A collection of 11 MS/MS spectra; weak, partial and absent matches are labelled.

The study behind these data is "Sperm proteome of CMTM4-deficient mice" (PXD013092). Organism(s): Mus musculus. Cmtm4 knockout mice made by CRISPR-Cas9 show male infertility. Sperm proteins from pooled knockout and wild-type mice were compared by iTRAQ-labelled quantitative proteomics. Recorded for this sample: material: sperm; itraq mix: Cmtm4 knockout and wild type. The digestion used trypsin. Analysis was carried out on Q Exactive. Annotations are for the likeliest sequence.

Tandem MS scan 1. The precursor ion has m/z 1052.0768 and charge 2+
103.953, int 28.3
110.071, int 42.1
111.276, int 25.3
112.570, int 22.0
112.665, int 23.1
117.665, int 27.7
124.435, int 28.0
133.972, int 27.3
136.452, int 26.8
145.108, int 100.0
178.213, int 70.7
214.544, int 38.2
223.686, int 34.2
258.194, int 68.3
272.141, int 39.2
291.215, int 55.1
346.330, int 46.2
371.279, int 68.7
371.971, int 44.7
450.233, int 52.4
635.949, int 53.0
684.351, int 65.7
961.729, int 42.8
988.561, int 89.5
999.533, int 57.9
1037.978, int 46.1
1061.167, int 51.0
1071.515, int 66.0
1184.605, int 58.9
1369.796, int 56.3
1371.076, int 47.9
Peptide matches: unassigned

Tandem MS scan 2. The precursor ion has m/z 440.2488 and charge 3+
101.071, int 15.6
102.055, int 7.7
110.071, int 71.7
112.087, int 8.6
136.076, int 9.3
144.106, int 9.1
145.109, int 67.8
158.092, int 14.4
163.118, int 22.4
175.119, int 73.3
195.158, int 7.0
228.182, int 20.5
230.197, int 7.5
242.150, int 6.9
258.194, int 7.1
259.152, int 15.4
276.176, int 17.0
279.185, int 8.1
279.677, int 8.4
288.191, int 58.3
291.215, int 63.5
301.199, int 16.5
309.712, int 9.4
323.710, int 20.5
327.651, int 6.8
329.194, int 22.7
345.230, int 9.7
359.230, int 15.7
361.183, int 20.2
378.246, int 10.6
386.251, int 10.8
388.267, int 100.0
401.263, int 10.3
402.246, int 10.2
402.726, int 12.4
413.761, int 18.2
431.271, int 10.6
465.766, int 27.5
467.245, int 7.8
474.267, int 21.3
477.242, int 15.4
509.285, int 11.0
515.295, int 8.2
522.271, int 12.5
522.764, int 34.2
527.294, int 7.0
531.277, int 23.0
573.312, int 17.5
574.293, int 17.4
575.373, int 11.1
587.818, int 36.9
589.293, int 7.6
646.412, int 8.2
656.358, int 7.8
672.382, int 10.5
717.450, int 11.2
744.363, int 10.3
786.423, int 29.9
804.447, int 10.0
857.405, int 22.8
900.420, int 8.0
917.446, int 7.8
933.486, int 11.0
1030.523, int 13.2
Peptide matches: none found

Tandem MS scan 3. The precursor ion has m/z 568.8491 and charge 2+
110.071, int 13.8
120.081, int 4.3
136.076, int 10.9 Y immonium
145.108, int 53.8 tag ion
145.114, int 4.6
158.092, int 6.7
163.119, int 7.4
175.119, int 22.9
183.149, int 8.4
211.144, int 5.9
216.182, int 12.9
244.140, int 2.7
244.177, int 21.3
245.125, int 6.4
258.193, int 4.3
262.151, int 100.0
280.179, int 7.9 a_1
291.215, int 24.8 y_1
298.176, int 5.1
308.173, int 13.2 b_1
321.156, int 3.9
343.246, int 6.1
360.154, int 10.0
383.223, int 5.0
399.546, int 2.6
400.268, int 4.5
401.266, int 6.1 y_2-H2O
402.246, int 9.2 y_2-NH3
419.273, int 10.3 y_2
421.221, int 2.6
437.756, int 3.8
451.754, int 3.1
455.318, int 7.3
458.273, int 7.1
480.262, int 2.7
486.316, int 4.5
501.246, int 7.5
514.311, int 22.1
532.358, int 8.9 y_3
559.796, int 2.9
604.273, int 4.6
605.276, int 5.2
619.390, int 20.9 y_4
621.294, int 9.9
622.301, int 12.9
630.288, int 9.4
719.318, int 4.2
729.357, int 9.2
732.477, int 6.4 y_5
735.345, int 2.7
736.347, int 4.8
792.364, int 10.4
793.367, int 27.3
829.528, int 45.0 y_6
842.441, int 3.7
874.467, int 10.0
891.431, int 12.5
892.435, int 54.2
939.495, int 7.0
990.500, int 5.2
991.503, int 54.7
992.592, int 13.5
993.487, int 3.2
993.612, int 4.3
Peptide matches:
1. [+144.1021]-YPLSLQK[+144.1021]: fairly high
Chemical formula: C48[13C]6H89N11[15N]2O13
Explained intensity: 27%
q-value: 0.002

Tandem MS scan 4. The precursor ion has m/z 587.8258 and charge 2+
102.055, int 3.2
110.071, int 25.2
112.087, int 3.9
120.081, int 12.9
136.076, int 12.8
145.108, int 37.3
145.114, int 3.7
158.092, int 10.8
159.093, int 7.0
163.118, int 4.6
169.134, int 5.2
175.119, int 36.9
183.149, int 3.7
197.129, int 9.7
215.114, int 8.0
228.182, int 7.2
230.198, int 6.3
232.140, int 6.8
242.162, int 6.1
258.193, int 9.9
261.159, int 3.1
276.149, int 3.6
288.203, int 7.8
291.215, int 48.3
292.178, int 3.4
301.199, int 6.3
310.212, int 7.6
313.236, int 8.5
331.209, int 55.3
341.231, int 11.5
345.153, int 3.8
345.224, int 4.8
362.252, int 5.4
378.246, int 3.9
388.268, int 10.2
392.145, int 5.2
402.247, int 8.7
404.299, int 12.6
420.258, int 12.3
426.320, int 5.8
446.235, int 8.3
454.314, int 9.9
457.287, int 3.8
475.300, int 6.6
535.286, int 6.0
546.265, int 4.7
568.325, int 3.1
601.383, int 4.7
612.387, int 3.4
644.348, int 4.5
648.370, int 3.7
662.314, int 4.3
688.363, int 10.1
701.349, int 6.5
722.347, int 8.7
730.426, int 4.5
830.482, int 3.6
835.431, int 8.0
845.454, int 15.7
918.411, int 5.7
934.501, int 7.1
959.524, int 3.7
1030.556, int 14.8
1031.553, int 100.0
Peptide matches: no reliable match

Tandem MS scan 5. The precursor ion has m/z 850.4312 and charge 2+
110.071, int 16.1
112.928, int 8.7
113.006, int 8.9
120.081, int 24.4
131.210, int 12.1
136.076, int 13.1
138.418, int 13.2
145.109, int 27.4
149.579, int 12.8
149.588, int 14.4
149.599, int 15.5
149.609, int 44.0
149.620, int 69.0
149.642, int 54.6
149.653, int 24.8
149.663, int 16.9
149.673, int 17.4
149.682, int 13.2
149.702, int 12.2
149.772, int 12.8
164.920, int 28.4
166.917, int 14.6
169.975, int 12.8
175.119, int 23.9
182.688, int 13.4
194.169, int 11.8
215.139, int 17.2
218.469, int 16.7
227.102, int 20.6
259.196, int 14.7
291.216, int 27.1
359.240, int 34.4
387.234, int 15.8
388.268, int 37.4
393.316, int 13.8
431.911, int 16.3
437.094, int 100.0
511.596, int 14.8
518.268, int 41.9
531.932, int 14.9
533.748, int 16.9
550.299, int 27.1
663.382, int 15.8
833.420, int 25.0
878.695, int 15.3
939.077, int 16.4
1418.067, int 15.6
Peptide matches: unidentified

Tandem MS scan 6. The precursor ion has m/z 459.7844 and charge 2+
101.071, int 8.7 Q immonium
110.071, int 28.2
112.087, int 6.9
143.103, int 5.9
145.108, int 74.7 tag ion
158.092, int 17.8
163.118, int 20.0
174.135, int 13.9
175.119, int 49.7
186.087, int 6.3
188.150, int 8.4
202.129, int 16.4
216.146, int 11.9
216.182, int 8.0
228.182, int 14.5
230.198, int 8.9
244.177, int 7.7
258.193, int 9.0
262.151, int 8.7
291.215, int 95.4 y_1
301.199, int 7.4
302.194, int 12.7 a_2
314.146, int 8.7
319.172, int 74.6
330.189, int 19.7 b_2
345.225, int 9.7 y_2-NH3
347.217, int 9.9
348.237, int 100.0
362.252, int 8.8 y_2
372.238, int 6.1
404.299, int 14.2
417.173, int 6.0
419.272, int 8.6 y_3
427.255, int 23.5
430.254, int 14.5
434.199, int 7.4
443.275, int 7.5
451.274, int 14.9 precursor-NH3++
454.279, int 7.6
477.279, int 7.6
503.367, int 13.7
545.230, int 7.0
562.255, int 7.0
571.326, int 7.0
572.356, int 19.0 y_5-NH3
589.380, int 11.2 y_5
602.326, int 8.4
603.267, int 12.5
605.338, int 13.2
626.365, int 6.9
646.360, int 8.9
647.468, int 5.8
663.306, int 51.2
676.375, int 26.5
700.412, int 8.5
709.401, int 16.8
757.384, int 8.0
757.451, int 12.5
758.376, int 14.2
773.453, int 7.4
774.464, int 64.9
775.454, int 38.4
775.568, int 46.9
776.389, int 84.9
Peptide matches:
1. [+144.1021]-QGAVGAK[+144.1021]: low
2. [+144.1021]-AGVQAGK[+144.1021]: very low
3. [+144.1021]-LSRATAR: very low

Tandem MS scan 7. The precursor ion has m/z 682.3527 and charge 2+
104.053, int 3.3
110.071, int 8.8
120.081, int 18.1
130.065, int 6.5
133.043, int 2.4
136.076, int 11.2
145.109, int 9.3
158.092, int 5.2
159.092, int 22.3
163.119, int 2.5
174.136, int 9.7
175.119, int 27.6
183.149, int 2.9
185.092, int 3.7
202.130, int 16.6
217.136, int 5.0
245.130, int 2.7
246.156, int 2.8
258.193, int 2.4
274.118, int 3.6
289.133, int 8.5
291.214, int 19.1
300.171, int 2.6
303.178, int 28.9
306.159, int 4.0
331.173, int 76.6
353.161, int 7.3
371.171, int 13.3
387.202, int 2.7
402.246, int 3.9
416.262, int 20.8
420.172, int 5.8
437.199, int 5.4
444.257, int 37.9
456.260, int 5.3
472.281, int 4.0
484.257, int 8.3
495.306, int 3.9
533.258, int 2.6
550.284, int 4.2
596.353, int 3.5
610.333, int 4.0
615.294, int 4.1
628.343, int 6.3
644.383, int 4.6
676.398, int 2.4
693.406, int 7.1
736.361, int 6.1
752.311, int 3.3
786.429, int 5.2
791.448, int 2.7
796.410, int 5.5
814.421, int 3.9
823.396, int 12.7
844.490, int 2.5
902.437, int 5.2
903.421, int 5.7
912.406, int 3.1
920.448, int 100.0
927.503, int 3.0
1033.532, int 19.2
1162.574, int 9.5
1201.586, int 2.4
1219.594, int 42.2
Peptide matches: no reliable match

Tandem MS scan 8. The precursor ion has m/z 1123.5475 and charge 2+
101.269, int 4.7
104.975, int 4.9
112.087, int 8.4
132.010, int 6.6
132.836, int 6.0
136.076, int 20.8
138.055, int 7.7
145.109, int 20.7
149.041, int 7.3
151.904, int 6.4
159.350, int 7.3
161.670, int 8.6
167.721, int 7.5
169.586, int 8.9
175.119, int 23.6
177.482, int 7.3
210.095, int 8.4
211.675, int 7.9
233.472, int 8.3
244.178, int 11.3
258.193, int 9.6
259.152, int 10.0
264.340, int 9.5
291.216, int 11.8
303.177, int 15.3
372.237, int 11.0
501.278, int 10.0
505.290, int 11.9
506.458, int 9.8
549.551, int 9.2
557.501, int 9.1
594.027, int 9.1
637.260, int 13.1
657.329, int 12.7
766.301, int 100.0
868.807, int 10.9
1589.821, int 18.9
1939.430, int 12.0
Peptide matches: unknown

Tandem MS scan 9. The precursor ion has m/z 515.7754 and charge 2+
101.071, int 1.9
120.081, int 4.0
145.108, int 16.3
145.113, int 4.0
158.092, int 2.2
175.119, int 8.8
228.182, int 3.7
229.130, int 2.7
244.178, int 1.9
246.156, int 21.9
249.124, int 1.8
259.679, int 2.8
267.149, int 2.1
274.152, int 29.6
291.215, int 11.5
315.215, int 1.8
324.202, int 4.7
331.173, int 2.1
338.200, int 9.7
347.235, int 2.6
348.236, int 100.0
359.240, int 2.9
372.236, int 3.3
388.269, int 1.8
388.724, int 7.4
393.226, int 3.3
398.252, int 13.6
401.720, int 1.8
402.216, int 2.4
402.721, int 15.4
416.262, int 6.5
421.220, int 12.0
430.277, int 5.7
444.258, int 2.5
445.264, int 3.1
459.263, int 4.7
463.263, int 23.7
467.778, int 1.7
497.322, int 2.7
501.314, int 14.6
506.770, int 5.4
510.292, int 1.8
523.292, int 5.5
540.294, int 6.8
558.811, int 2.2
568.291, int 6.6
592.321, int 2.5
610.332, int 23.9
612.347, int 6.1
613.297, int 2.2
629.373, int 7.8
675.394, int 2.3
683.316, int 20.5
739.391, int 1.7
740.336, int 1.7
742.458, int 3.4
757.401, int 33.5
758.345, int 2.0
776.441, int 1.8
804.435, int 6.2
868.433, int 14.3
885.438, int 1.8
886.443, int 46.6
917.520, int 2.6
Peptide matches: no peptide assigned

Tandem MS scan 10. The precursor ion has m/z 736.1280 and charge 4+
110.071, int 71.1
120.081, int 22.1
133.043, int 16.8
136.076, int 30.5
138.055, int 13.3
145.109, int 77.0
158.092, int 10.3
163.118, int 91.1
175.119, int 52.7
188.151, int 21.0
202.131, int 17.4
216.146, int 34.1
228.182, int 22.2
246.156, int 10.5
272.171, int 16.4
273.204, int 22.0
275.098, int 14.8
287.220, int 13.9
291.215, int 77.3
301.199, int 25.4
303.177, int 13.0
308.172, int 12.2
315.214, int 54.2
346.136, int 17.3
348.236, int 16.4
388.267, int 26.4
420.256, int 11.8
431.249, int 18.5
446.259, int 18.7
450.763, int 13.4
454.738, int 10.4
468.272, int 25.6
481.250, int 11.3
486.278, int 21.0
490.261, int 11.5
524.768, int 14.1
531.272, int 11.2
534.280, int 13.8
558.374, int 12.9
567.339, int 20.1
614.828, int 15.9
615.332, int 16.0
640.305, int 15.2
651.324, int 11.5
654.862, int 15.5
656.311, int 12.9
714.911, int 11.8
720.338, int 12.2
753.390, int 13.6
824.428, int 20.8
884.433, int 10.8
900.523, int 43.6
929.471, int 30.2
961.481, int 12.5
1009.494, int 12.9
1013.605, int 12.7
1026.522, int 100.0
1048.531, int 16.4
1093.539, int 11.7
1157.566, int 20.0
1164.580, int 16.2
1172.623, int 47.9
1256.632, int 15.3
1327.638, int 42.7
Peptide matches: unassigned

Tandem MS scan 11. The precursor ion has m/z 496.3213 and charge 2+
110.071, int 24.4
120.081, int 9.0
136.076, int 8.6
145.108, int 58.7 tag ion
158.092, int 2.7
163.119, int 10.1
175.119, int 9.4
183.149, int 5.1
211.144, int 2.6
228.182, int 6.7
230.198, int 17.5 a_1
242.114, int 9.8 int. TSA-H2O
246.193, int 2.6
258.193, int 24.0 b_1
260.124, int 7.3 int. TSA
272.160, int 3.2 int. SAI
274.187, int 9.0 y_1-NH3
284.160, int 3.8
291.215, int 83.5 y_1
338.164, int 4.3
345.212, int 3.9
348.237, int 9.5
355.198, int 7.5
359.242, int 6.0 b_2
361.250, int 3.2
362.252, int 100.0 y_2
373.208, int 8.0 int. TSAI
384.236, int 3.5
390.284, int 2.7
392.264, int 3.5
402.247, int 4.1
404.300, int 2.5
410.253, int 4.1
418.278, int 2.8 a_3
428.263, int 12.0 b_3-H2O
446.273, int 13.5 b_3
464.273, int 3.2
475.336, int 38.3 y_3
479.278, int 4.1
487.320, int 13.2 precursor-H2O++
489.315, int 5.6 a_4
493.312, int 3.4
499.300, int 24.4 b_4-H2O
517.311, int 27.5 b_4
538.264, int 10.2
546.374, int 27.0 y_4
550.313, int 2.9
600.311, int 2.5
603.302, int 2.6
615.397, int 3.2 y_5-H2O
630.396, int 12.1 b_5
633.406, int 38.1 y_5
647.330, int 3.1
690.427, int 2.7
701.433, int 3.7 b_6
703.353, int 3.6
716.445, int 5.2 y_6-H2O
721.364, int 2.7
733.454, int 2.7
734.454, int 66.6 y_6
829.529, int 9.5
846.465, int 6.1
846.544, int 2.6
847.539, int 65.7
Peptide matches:
1. [+144.1021]-LTSAIAK[+144.1021]: fairly high
Chemical formula: C39[13C]6H82N10[15N]2O12
Explained intensity: 70%
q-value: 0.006